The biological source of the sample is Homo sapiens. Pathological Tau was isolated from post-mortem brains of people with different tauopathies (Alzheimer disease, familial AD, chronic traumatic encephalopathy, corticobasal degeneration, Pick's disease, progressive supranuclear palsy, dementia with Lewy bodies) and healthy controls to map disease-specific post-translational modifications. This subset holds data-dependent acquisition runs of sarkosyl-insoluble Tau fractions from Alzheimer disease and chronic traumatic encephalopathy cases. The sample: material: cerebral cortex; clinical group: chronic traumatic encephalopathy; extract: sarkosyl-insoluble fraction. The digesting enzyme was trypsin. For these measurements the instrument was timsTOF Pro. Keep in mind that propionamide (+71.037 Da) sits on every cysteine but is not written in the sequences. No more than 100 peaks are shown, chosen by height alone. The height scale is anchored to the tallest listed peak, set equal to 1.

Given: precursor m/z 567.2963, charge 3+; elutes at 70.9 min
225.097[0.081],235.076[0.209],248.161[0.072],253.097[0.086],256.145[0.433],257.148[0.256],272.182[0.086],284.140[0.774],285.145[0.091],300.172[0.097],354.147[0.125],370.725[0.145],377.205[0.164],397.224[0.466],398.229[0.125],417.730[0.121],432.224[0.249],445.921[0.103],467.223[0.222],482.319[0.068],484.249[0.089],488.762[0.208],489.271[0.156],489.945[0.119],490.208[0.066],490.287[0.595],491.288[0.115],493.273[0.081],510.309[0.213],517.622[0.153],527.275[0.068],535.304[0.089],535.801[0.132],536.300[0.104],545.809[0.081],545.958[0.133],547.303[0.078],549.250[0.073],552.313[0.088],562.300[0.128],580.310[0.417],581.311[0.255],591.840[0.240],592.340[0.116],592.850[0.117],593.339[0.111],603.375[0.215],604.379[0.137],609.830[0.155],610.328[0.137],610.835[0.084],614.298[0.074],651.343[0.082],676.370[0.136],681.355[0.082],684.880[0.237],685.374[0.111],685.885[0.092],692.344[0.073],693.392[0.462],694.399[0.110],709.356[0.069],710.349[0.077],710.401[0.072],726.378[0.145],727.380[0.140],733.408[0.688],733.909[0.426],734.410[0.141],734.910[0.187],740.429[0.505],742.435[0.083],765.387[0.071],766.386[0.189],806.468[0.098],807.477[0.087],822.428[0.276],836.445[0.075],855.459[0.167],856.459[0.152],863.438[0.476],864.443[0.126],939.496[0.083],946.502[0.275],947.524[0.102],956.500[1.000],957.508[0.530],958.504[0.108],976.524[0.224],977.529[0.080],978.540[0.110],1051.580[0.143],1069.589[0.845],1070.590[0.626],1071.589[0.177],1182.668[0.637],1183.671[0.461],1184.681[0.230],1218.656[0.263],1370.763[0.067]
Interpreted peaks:
mz,ion
248.161,y2+ +TK
377.205,y3+ +E
490.287,y4+ +L
603.375,y5+ +I
740.429,y6+ +H
370.725,y6++
855.459,y7+ +D
956.500,y8+ +T
1069.589,y9+ +L
535.304,y9++
1182.668,y10+ +I
591.840,y10++
684.880,y11++ +W
733.408,y12++ +P
489.271,y12+++
235.076,b2+ +SM[Oxidation]
549.250,b9++
939.496,y8-NH3+
1051.580,y9-H2O+
676.370,y11-NH3++
726.378,b6-H2O+
397.224,PWI internal
467.223,LTDH internal
510.309,PWIL internal
398.229,PWI internal iso1
491.288,y4+ iso1
592.340,y10++ iso1
604.379,y5+ iso1
733.909,y12++ iso1
734.410,y12++ iso2
734.910,y12++ iso3
856.459,y7+ iso1
957.508,y8+ iso1
958.504,y8+ iso2
1070.590,y9+ iso1
1071.589,y9+ iso2
1183.671,y10+ iso1
1184.681,y10+ iso2
Top hit: SM[Oxidation]PWILTDHILETK
Posterior probability: 99%
Mods: oxidation on M2
Elemental formula: C77H122N18O23S
Monoisotopic mass: 1698.8651 Da
Precursor mass error: +1.2 ppm
Matched intensity: 54%
Bond coverage: 11 of 13
Peptide ends: one end was not made by the enzyme
Residues the ladder does not order: S1-M2, T13-K14